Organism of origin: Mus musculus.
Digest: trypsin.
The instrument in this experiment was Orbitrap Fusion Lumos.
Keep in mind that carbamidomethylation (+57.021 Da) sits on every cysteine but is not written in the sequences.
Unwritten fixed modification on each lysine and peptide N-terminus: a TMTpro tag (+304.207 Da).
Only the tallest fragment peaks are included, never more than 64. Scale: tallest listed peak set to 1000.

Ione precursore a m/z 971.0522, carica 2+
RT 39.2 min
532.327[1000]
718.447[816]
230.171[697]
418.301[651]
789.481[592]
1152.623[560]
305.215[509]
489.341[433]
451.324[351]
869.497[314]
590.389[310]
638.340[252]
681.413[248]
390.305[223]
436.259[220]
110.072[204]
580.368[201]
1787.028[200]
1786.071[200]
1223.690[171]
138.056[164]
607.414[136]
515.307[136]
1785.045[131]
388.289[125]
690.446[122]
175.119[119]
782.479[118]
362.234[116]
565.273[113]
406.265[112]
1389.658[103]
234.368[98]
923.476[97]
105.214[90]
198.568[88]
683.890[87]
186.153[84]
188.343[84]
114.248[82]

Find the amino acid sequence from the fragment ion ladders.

The precursor's neutral mass is 1940.090 Da, given m/z 971.0522 and charge 2+.

For the y series, read from the C-terminus and start from water plus a proton (19.018):
y1 451.324: +432.306 = K(+304.21)
y2 580.368: +129.044 = E
y3 681.413: +101.045 = T
y5 869.497: +188.084 = a gap consistent with S + T
y7 1152.623: +283.126 = a gap consistent with P + W
Step from the final y ion to the whole peptide (MH+): 788.47 = an unresolved gap

b-ion series, N-terminus onward, starting at 1.007 (a proton):
b1 418.301: +417.294 = L/I with the terminal +304.21
b2 489.341: +71.040 = A
b3 590.389: +101.048 = T
b4 718.447: +128.058 = Q
b5 789.481: +71.034 = A

These singly charged ions give only part of the sequence: LATQA<283.126><188.084>TEK. Each L may be isoleucine.

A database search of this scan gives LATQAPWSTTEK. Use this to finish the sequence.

The gap of 283.126 is PW, calculated 283.132.
The gap of 188.084 is ST, calculated 188.080.
Whole peptide: calculated 1940.086 Da, measured 1940.090.

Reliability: 99%
Labelled peaks: intact tag at 305.22; a1 at 390.31; b1 at 418.30; y1 at 451.32; b2 at 489.34; y2 at 580.37; b3 at 590.39; y3 at 681.41; b4 at 718.45; b5 at 789.48; y5 at 869.50; y7 at 1152.62